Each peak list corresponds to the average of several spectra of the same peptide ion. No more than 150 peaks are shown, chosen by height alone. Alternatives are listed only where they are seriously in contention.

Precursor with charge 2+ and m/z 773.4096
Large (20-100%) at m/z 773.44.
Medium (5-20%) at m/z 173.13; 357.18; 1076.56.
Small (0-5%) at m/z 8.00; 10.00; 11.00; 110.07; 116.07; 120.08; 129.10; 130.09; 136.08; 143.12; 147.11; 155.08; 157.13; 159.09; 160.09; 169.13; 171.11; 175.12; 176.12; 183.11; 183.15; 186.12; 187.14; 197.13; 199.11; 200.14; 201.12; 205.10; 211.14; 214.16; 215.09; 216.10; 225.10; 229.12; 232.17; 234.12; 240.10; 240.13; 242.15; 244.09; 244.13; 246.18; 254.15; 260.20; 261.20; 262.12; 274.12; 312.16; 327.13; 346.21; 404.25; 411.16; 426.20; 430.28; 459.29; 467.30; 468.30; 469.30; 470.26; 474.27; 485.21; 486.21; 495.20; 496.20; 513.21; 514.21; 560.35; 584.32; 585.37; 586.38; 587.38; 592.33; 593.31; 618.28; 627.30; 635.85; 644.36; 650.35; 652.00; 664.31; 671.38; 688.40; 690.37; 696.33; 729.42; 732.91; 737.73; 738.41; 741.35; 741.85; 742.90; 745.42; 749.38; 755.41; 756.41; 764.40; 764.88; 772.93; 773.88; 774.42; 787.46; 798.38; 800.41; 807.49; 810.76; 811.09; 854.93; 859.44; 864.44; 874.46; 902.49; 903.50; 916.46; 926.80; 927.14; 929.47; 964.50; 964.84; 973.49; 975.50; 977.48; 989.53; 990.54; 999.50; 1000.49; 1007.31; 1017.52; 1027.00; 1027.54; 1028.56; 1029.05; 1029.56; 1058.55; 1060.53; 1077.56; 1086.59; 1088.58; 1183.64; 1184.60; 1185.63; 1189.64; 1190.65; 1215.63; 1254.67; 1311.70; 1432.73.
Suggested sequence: IDQLSSDVQTLNAK[Methyl] (confidence 0.99)
Modified residues: methylation on K14
Formula: C65H112N18O25
Theoretical neutral mass: 1544.8046 Da
From protein: Major outer membrane lipoprotein Lpp (lpp, P69776)
Protein's organism: Escherichia coli
Fragment assignments:
y1-H2O: 143.12
a2: 201.12
y2-H2O: 214.16
b2: 229.12
y2: 232.17
y3: 346.21
b3: 357.18
y4: 459.29
b4: 470.26
y5: 560.35
b6-NH3: 627.30
y12-H2O++: 650.35
y6-NH3: 671.38
y6: 688.40
parent-H2O++: 764.40
y7: 787.46
y8: 902.49
y8 13C: 903.50
y9: 989.53
y9 13C: 990.54
y10-H2O: 1058.55
y10: 1076.56
y10 13C: 1077.56
y11: 1189.64
y11 13C: 1190.65
y13: 1432.73

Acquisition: The specimen is from Escherichia coli. Dissociation method: HCD.